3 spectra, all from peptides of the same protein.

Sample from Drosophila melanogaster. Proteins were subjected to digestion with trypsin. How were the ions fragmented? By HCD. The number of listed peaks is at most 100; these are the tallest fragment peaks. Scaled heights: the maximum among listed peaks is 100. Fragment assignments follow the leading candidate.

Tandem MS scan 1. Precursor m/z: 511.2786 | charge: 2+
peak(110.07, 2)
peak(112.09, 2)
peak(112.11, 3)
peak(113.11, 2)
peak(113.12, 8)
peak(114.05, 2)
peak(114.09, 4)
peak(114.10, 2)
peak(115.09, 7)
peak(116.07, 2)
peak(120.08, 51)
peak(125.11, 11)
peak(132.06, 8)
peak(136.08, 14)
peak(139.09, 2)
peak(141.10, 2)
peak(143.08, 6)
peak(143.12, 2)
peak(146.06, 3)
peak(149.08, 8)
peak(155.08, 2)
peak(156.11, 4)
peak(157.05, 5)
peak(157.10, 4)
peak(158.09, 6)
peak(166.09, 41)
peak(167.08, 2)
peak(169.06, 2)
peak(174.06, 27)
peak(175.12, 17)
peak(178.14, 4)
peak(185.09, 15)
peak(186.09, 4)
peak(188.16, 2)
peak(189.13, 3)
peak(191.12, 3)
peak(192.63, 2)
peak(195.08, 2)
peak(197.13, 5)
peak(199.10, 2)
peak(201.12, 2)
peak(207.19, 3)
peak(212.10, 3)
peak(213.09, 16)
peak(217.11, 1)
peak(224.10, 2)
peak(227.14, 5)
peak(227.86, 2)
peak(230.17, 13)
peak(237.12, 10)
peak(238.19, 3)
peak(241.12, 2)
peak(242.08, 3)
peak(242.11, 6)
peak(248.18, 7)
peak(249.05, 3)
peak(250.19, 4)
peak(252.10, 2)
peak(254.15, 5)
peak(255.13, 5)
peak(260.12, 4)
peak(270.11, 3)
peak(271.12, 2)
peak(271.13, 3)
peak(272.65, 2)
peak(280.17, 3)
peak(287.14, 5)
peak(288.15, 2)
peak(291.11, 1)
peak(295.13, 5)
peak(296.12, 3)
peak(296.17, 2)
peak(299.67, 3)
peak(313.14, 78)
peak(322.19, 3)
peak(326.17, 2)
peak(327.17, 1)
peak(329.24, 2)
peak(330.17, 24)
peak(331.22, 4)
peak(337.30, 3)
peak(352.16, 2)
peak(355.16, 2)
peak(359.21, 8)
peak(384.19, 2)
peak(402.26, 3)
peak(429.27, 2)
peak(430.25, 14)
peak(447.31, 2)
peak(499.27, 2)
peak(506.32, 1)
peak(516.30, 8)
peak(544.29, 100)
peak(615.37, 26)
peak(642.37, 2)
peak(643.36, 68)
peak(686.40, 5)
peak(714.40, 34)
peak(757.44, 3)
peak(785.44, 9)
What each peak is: {"544.29": "b3", "643.36": "b4", "120.08": "imm(F)", "166.09": "y1", "714.40": "b5", "615.37": "a4", "430.25": "b2", "230.17": "intact tag", "237.12": "y2", "785.44": "b6", "516.30": "a3", "359.21": "b1", "115.09": "int. AA-28", "158.09": "int. AN-28", "143.08": "int. AA", "686.40": "a5", "331.22": "a1", "186.09": "int. AN", "402.26": "a2", "757.44": "a6"}
ID: (+229.16)-EANVAAAF
ID confidence: high

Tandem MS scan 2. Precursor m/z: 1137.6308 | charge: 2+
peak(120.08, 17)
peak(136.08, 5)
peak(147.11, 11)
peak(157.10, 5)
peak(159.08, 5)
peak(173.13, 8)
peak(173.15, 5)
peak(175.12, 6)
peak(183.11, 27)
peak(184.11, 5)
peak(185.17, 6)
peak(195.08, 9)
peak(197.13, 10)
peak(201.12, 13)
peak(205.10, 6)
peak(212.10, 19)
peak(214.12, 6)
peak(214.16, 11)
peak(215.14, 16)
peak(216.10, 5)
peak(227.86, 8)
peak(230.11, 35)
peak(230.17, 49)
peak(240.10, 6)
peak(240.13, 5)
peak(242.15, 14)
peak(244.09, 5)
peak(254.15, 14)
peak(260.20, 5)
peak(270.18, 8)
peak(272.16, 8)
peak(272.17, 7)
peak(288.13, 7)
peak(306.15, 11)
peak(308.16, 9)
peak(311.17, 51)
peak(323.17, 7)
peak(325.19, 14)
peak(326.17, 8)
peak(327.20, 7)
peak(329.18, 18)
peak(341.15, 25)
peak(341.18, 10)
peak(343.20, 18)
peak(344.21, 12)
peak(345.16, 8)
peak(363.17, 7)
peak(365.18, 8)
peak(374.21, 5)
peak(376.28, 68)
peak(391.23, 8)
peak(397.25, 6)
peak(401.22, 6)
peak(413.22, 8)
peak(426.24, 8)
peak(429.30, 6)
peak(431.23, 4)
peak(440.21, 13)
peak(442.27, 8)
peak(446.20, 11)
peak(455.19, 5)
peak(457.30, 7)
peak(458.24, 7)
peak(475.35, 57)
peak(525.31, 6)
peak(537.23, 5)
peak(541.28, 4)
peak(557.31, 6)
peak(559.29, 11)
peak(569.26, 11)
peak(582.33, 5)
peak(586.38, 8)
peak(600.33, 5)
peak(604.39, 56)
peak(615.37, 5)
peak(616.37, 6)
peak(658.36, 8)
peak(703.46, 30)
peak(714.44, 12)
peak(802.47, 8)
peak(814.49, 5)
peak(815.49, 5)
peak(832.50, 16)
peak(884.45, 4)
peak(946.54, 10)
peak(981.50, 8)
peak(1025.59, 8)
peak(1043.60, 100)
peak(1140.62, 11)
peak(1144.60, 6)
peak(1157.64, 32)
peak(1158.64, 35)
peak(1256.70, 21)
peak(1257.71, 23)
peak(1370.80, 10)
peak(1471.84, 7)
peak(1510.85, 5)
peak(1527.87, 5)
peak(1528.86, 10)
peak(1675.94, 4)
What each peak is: {"1043.60": "y7", "376.28": "y1", "475.35": "y2", "604.39": "y3", "311.17": "b3-18", "230.17": "intact tag", "1158.64": "y8 M+1", "230.11": "int. TQ", "1157.64": "y8", "703.46": "y4", "183.11": "b2-18", "341.15": "int. PNE", "1257.71": "y9 M+1", "1256.70": "y9", "212.10": "int. NP", "329.18": "b3", "343.20": "int. TQL", "120.08": "imm(F)", "215.14": "int. LT", "832.50": "y5", "242.15": "int. QL", "325.19": "int. TQL-18", "254.15": "int. LTG-18", "201.12": "b2", "440.21": "int. PNEV", "1140.62": "y8-17", "306.15": "int. TGF", "214.16": "int. QL-28", "569.26": "int. PNEVE", "197.13": "int. LT-18", "946.54": "y6", "442.27": "b4", "173.13": "a2", "272.16": "int. LTG", "1025.59": "y7-18", "586.38": "y3-18", "363.17": "int. TGFG", "288.13": "int. TGF-18", "327.20": "int. IVN", "214.12": "int. VN", "205.10": "int. GF", "525.31": "b5-18", "1527.87": "y12", "244.09": "int. NE", "159.08": "int. TG", "815.49": "y5-18 M+1", "184.11": "int. NP-28", "216.10": "int. NE-28", "600.33": "b6", "814.49": "y5-18", "455.19": "int. NPNE", "582.33": "b6-18"}
ID: VTQLTGFGTIVNPNEVEVK(+229.16)
ID confidence: high

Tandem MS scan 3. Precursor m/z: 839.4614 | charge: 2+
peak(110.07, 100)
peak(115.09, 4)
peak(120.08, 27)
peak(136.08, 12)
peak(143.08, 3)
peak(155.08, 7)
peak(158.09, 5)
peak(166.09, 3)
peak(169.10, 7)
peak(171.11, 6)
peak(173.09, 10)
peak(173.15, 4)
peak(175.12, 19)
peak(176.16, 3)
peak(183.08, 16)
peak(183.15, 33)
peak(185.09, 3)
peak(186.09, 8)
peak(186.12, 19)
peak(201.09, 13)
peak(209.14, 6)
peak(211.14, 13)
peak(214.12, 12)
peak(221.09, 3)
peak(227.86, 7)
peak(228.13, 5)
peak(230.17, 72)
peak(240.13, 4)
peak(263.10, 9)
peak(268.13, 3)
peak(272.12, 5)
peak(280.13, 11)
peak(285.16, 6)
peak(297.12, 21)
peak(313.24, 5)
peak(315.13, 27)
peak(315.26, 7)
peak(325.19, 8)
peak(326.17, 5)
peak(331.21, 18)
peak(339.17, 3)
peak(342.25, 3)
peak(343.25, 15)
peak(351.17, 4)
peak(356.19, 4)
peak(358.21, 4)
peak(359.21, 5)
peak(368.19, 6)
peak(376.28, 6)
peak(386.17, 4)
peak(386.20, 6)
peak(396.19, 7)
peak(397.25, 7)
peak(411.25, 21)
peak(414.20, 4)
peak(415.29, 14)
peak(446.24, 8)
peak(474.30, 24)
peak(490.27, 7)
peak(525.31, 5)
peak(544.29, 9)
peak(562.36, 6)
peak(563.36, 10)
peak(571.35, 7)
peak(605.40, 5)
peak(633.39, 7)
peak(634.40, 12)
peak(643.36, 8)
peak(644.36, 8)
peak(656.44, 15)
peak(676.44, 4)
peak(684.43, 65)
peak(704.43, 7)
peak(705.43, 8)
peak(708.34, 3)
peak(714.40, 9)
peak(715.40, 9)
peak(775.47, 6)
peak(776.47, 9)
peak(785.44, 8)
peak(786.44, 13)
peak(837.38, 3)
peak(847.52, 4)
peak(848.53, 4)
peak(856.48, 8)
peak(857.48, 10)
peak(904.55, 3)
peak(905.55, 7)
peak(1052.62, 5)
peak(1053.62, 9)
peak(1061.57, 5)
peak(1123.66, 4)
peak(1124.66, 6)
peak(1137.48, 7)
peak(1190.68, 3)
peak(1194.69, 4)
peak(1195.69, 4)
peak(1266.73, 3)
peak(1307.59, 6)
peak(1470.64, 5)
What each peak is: {"230.17": "intact tag", "120.08": "imm(F)", "315.13": "b3", "297.12": "b3-18", "183.08": "b2-18", "201.09": "b2", "280.13": "y2", "173.09": "a2", "263.10": "y2-17", "643.36": "b11^2+", "396.19": "b4-18", "490.27": "y4", "386.20": "a4", "414.20": "b4", "848.53": "y5 M+1", "847.52": "y5", "904.55": "y6", "166.09": "y1"}
ID: EANVAAAFGK(+229.16)PINF
ID confidence: high

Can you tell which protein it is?
Dihydrolipoyl dehydrogenase (Dld, Q9VVL7).

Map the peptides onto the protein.
VTQLTGFGTIVNPNEVEVK (143-161), EANVAAAF (491-498), EANVAAAFGKPINF (491-504).

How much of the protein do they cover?
33 of 504 residues (7%).